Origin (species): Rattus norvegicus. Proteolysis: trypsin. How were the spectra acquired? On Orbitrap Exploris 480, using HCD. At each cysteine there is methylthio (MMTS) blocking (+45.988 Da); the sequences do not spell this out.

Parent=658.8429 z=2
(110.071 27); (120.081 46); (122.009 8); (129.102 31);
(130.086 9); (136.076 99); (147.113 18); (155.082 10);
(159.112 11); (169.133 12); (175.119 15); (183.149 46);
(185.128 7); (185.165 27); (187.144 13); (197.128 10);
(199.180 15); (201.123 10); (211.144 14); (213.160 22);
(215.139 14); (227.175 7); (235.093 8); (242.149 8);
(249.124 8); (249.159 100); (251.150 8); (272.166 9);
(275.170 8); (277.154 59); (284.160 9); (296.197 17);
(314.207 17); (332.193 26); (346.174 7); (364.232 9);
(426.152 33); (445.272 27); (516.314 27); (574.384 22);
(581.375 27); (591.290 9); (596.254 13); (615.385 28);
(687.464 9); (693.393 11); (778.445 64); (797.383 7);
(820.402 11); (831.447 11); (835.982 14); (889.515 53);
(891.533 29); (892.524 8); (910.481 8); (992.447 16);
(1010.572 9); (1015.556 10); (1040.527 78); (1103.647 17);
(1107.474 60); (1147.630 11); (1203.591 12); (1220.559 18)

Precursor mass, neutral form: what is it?
1315.671 Da, from (m/z − 1.00728) × 2.

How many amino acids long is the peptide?
Residue count: 11.

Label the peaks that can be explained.
147.11: y1, 275.17: y2, 332.19: y3, 445.27: y4, 516.31: y5, 615.39: y6, 778.45: y7, 891.53: y8, 1040.53: y9, 1203.59: y10, 277.15: b2, 426.15: b3, 129.10: y1-18, 130.09: y1-17, 249.16: a2, 185.13: int. AI, 242.15: int. AIG, 136.08: imm Y

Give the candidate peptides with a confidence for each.
LYCIYVAIGQK
How sure: 99%
Runners-up: none in contention

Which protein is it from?
ATP synthase F(1) complex subunit alpha, mitochondrial (Atp5f1a, P15999), residues 242 to 252; number of other genes with the same peptide: 1.